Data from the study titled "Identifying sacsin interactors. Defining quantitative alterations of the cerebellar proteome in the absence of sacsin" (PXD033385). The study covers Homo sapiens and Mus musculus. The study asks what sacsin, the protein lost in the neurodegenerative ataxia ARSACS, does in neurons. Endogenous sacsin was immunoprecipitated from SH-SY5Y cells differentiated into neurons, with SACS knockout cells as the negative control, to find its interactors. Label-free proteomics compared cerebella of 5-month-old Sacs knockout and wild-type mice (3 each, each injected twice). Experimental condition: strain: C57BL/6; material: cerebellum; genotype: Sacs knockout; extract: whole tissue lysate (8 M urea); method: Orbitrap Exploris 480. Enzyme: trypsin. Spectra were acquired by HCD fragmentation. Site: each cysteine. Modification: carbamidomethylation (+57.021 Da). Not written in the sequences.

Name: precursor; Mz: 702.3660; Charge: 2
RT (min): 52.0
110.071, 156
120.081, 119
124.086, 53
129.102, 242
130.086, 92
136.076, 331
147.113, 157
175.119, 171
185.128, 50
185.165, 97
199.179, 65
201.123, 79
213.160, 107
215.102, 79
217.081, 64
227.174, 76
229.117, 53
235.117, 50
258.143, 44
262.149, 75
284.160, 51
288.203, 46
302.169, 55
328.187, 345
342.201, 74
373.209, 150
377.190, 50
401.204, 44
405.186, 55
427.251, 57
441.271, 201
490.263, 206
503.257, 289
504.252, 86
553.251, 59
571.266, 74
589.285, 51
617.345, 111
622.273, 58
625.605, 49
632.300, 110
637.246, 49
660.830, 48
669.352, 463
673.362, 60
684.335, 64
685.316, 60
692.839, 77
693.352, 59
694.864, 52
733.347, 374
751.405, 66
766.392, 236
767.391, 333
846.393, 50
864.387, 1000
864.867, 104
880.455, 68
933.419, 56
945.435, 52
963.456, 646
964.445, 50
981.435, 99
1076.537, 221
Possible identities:
#1 VDILVMTEPSSGR | near certain, 99%
Molecular formula: C59H102N16O21S | Calculated monoisotopic mass: 1402.7126 Da | Mass error: +3.4 ppm | Bonds covered: 8 of 12 | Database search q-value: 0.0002 | Source protein: Membrane-associated phosphatidylinositol transfer protein 3 (Pitpnm3, Q3UHE1) | Measured neutral mass: 1402.717 Da
Identified fragments: [(175.12, "y1+"), (185.17, "int. LV-CO"), (199.18, "int. IL-CO"), (201.12, "int. DI-CO"), (213.16, "int. LV"), (215.10, "b2+"), (227.17, "int. IL"), (229.12, "int. DI"), (328.19, "b3+"), (342.20, "int. DIL"), (441.27, "b4+"), (503.26, "y5+"), (632.30, "y6+"), (693.35, "precursor-H2O++"), (733.35, "y7+"), (864.39, "y8+"), (963.46, "y9+"), (1076.54, "y10+")]